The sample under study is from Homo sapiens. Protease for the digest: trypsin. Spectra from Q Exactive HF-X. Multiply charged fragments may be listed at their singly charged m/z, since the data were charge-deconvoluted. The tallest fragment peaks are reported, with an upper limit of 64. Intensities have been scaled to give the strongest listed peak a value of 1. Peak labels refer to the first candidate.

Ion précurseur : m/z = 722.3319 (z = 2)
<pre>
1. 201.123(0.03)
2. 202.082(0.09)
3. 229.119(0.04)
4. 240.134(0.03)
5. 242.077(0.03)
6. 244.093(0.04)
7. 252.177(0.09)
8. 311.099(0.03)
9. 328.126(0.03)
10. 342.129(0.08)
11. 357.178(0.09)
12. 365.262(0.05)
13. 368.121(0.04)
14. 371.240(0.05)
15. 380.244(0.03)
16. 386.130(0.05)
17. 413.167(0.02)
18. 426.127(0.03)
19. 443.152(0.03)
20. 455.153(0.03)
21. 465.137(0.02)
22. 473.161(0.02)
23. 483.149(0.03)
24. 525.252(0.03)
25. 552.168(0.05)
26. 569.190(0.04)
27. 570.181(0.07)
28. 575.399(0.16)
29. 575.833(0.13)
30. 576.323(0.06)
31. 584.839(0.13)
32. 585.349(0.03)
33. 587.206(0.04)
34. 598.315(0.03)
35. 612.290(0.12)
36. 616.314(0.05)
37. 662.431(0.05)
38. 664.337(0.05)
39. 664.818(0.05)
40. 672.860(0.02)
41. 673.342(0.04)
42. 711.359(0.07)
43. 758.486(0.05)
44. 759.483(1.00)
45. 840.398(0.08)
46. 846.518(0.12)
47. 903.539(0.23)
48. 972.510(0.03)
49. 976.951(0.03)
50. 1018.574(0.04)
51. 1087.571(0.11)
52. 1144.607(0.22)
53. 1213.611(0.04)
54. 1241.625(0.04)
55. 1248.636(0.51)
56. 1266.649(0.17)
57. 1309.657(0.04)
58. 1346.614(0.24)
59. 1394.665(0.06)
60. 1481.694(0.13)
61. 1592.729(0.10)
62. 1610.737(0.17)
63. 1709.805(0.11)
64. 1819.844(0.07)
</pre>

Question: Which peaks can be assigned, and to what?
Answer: 202.082 -> b2; 242.077 -> b3-NH3; 252.177 -> y2; 328.126 -> b4-H3PO4; 365.262 -> y3; 371.240 -> y7-H2O(2+); 380.244 -> y7(2+); 443.152 -> b5-H3PO4; 575.399 -> y5; 587.206 -> b7-H3PO4; 662.431 -> y6; 673.342 -> prec-H3PO4(2+); 759.483 -> y7; 846.518 -> y8; 903.539 -> y9; 1018.574 -> y10; 1144.607 -> y12-H3PO4

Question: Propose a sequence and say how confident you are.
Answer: NSGS(+79.97)DGSPSPLLAR(+6.02) [99%]

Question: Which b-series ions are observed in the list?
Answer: b2.

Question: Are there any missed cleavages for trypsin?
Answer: No missed cleavages.

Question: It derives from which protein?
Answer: Nck-associated protein 5-like (NCKAP5L, Q9HCH0), residues 490 to 503.